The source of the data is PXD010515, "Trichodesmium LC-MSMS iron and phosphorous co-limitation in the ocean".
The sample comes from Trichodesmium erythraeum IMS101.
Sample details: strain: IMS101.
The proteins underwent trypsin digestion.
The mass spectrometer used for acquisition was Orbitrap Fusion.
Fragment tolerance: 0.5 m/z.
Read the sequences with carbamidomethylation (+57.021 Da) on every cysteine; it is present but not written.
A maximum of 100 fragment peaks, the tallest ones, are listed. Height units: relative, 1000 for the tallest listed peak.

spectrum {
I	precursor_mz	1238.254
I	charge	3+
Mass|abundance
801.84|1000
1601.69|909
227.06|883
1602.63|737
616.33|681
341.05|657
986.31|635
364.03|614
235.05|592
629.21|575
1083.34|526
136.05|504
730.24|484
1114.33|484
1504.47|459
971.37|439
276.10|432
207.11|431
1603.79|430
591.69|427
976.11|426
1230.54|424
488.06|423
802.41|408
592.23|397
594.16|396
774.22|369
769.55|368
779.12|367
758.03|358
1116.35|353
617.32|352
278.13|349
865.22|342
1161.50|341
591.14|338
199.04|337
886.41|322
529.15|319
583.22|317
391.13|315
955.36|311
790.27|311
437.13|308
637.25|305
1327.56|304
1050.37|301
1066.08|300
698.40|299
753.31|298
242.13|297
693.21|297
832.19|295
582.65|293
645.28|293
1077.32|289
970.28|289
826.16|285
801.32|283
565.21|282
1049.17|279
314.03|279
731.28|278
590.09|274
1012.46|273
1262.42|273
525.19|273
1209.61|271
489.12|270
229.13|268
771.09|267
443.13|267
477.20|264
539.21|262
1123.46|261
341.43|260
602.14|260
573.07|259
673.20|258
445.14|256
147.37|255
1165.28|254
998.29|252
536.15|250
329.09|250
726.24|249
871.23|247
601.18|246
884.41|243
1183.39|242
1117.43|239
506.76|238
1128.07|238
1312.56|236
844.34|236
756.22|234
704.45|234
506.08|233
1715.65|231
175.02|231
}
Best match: YAEQTM(+15.99)DDIVEAYINPELPSEEWELDKLVEK
Probability: 90%
Molecular formula: C165H250N36O59S; Monoisotopic mass: 3711.7390 Da; Matched intensity: 21%; Backbone bonds with an ion: 9 of 30; Protein's organism: Trichodesmium erythraeum; Observed mass: 3711.740 Da
Ions assigned: 136.05: immonium Y, 207.11: a_2, 235.05: b_2, 276.10: y_2, 364.03: b_3, 565.21: a_5, 616.33: y_5, 617.32: y_5+i, 801.32: y_13^2 or y_20^3, 844.34: y_7, 970.28: b_8, 971.37: y_16^2, 1083.34: b_9, 1601.69: y_13, 1602.63: y_13+i